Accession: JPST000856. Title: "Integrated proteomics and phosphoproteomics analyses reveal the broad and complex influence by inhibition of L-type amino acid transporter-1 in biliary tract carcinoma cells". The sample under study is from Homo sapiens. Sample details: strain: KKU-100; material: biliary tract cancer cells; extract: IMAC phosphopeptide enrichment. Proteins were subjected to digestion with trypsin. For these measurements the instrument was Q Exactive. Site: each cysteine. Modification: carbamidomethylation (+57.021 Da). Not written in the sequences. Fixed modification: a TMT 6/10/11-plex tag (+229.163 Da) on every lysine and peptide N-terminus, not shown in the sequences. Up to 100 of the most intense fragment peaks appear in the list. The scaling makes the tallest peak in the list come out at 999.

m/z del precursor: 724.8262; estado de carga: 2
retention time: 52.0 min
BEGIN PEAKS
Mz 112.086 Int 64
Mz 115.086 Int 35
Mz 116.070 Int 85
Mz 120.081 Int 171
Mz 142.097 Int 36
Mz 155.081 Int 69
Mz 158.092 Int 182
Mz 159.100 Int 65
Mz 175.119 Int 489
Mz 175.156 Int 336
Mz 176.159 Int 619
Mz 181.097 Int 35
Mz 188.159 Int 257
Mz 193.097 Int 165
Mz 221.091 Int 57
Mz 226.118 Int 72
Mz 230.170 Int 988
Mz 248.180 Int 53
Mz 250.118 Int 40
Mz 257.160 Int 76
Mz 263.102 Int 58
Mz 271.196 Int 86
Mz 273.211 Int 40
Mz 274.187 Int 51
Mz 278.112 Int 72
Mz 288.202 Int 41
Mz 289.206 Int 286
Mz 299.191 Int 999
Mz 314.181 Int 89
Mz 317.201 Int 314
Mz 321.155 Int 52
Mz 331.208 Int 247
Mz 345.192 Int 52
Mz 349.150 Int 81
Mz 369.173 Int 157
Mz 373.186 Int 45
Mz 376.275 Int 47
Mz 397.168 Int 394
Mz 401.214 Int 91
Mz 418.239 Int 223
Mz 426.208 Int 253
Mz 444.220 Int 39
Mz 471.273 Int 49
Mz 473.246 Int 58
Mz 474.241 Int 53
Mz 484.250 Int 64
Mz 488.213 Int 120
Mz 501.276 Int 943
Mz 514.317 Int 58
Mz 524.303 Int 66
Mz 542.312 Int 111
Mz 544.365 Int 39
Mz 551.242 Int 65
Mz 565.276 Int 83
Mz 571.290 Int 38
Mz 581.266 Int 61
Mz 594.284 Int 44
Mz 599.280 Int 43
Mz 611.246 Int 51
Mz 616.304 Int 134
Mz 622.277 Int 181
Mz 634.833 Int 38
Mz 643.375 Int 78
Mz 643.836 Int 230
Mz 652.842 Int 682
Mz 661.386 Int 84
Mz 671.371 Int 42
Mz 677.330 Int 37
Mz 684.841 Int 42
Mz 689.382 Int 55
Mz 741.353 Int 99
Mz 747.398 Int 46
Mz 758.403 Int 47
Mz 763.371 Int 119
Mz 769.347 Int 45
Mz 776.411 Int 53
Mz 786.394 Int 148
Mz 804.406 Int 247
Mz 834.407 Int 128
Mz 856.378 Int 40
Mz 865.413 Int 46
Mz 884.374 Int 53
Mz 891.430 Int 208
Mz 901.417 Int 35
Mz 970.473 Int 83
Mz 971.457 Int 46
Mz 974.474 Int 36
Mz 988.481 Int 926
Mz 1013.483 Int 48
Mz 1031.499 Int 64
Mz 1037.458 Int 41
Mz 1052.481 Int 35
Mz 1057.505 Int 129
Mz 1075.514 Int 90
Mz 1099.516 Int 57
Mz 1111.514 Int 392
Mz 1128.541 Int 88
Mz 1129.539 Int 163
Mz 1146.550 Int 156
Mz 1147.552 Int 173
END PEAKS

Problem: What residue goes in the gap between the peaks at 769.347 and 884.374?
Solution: The residue matching the gap of 115.027 is aspartate (D), residue mass 115.027.

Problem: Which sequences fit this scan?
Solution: S(ph)PGAFDM(ox)SGVR
Estimated probability: 99%

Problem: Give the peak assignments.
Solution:
175.119 y(1)
274.187 y(2)
331.208 y(3)
418.239 y(4)
565.276 y(5)
1052.481 y(10)
397.168 b(1)
551.242 b(3)
622.277 b(4)
769.347 b(5)
884.374 b(6)
158.092 y(1)-NH3
257.160 y(2)-NH3
314.181 y(3)-NH3
401.214 y(4)-NH3
501.276 y(5)-CH4SO
616.304 y(6)-CH4SO
763.371 y(7)-CH4SO
834.407 y(8)-CH4SO
891.430 y(9)-CH4SO
988.481 y(10)-CH4SO
524.303 b(4)-H3PO4
671.371 b(5)-H3PO4
786.394 b(6)-H3PO4
369.173 a(1)
594.284 a(4)
741.353 a(5)
856.378 a(6)
112.086 imm(R-NH3)
120.081 imm(F)
230.170 intact tag

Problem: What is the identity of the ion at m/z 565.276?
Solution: The ion observed at m/z 565.276 is y(5). It represents the last 5 residues (MSGVR), charge 1+.

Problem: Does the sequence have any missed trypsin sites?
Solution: None were missed.